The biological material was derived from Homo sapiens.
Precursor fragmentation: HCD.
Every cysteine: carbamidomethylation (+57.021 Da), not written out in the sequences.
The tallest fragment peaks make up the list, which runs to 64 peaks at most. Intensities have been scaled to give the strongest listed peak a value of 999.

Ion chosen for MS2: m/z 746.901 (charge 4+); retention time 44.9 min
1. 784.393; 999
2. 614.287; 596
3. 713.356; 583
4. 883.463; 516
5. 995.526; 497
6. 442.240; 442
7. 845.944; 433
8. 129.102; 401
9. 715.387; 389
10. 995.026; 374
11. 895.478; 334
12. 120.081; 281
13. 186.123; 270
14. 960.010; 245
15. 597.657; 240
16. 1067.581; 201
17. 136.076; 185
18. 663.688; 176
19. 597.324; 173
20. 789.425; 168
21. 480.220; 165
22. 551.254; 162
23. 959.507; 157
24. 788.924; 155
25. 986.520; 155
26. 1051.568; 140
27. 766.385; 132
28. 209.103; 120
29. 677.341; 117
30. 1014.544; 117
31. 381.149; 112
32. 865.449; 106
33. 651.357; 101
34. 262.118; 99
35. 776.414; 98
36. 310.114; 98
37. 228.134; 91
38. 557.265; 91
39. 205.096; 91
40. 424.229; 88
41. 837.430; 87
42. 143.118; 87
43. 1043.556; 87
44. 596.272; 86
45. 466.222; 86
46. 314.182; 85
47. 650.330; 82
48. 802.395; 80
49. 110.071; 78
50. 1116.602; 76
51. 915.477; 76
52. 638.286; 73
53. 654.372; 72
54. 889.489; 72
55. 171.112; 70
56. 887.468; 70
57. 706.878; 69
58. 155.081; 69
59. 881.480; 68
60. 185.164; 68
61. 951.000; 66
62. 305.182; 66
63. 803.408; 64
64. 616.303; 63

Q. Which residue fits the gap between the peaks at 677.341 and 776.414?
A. Difference 99.073, in line with valine (V) (residue mass 99.068).

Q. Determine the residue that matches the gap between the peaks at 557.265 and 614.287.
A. Gap 57.022: glycine (G), residue mass 57.021.

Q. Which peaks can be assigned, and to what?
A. 110.071 (imm H) | 120.081 (b2-H2O(2+)) | 129.102 (y1-H2O) | 143.118 (internal-VA-CO) | 171.112 (internal-VA) | 209.103 (internal-HA) | 228.134 (internal-VQ) | 262.118 (internal-FN) | 305.182 (y3) | 310.114 (internal-GDH) | 381.149 (internal-GDHA) | 424.229 (y4-H2O) | 442.240 (y4) | 557.265 (y5) | 596.272 (y6-H2O) | 597.324 (b14(3+)) | 597.657 (b14(3+) 13C) | 614.287 (y6) | 651.357 (b10(2+)) | 663.688 (b16(3+)) | 677.341 (b5) | 706.878 (b11-NH3(2+)) | 713.356 (y7) | 715.387 (b11(2+)) | 766.385 (y8-H2O) | 776.414 (b6) | 784.393 (y8) | 788.924 (b12(2+)) | 789.425 (b12(2+) 13C) | 837.430 (b13-NH3(2+)) | 845.944 (b13(2+)) | 865.449 (y9-H2O) | 883.463 (y9) | 889.489 (b7) | 895.478 (b14(2+)) | 951.000 (b15-NH3(2+)) | 959.507 (b15(2+)) | 960.010 (b15(2+) 13C) | 986.520 (b16-NH3(2+)) | 995.026 (b16(2+)) | 995.526 (precursor(3+)) | 1051.568 (b17(2+)) | 1067.581 (y11)

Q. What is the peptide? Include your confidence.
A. {"KQCFLVLRQQQFNVQALVAVGDHASK": "99%"}